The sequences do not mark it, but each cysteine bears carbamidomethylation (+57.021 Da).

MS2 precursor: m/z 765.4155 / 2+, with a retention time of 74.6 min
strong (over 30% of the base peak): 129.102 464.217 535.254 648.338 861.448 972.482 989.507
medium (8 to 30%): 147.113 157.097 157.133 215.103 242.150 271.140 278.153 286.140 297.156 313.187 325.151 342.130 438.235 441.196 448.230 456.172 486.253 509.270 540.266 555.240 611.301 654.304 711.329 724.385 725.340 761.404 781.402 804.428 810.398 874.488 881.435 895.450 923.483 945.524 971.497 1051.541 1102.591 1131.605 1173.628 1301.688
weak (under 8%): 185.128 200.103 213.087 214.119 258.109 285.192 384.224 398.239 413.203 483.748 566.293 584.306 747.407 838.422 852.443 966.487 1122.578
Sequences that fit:
1. VDAIWAIGPVVMMK [90%]
Modifications: none; Molecular formula: C71H116N16O17S2; Calculated mass: 1528.8146 Da; Cleavages seen: 8 of 13; Protein match: Sulfide/dihydroorotate dehydrogenase-like FAD/NAD-binding protein (GQ588_06905, A0A857DI46); Position in protein: 181-194; Organism: Dehalobacter restrictus
Peaks accounted for: 129.102 y_1-H2O, 278.153 y_2, 286.140 b_3, 761.404 y_7, 215.103 b_2, 147.113 y_1, 1131.605 y_10, 945.524 y_9, 874.488 y_8

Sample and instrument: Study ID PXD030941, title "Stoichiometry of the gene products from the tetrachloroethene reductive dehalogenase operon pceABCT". The sample is from Dehalobacter restrictus. The protease here was trypsin. Acquisition: HCD on Orbitrap Exploris 480.